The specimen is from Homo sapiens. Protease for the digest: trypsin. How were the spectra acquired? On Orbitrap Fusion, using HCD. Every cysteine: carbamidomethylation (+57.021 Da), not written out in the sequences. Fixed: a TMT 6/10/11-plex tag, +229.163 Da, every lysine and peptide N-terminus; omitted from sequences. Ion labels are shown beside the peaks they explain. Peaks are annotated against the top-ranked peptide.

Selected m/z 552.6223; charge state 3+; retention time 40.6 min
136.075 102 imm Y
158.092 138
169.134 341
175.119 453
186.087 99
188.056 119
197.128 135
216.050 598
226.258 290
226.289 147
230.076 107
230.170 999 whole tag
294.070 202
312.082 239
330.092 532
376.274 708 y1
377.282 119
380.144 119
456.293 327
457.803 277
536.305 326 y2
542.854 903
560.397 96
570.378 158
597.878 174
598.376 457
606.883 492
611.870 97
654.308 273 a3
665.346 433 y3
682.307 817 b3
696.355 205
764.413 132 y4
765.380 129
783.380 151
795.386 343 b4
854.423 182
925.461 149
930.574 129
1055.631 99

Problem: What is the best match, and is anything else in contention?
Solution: YCELPVECK, confident

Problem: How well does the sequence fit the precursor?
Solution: theoretical_mz=552.6228; error=-0.8 ppm.

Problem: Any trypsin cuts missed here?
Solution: Missed cleavages: none.